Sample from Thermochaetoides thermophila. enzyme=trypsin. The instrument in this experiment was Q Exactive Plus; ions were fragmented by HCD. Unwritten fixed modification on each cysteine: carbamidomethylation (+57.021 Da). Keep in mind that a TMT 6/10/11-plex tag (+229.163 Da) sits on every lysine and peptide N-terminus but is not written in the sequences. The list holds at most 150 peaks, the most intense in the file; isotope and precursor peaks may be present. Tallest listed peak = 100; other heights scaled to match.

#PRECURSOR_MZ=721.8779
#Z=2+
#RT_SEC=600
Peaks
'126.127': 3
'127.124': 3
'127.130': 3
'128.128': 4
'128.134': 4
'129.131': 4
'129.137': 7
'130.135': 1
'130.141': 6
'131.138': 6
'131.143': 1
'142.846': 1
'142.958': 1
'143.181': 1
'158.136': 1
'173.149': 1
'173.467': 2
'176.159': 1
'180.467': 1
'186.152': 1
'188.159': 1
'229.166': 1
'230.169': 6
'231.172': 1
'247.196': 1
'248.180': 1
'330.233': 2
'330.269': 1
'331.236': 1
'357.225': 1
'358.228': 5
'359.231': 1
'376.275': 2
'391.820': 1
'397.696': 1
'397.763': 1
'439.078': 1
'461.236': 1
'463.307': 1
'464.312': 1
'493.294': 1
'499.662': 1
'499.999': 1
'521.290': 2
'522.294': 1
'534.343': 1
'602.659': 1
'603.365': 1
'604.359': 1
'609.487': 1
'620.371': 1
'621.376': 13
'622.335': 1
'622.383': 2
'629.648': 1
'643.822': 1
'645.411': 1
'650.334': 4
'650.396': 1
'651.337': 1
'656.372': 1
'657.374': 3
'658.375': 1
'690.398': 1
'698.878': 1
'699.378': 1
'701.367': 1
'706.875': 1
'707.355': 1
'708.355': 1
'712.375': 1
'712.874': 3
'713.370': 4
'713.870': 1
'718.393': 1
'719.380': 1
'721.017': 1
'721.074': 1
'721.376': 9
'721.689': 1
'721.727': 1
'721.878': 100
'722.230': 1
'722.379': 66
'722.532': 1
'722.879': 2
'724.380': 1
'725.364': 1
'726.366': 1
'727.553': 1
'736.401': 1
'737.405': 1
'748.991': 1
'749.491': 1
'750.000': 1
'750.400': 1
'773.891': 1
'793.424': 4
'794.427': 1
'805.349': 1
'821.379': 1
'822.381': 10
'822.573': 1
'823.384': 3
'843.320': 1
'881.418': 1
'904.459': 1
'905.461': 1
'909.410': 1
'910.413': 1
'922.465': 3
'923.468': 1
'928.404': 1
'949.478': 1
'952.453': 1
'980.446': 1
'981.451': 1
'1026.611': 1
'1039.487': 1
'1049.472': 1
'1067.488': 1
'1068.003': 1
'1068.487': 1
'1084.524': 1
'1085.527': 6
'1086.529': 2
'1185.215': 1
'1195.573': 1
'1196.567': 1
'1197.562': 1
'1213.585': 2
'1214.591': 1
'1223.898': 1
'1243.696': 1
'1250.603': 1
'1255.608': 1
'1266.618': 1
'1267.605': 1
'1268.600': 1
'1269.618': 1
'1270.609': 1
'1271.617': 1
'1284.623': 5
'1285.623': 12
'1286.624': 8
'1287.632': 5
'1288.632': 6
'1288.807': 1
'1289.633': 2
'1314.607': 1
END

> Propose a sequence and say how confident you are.
QYEGN(deam)SASK
Confidence in the match: 99%

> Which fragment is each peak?
precursor++ = 721.88, precursor++ iso1 = 722.38, y4 = 621.38, b5 = 822.38, reporter ion = 129.14, cleaved tag = 230.17, reporter ion = 131.14, y8 = 1085.53, reporter ion = 130.14, b1 = 358.23, y6 = 793.42, precursor-NH3++ = 713.37, reporter ion = 128.13, b3 = 650.33, reporter ion = 129.13, reporter ion = 128.13, b5 iso1 = 823.38, reporter ion = 126.13, reporter ion = 127.13, y7 = 922.47, precursor-H2O++ = 712.87, reporter ion = 127.12, y4 iso1 = 622.38, y8 iso1 = 1086.53, precursor++ iso2 = 722.88, a1 = 330.23, b2 = 521.29, y1 = 376.28, y3 = 534.34, b4 = 707.36, y2 = 463.31, precursor-NH3++ iso1 = 713.87, y5 = 736.40, y6 iso1 = 794.43, b7 = 980.45, b6 = 909.41, y7 iso1 = 923.47, b3 iso1 = 651.34, a2 = 493.29, b7 iso1 = 981.45, b8 = 1067.49, b8 iso1 = 1068.49, cleaved tag iso1 = 231.17, a3 = 622.34, b6 iso1 = 910.41, b4 iso1 = 708.36, y5 iso1 = 737.41, b2 iso1 = 522.29, reporter ion = 130.14, y7-H2O = 904.46, b1 iso1 = 359.23, y5-H2O = 718.39, b5-NH3 = 805.35, a7 = 952.45, b8-H2O = 1049.47, reporter ion = 131.14, a6 = 881.42, y5-NH3 = 719.38, y4-H2O = 603.37, a8 = 1039.49, a1 iso1 = 331.24, y7-H2O iso1 = 905.46, y2 iso1 = 464.31

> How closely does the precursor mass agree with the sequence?
The m/z should be 721.8800 in theory, so the error is -2.9 ppm.

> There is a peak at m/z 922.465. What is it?
m/z 922.465 corresponds to y7, i.e. the last 7 residues (EGNSASK), charge 1+.

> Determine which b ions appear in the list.
b1, b2, b3, b4, b5, b6, b7 and b8.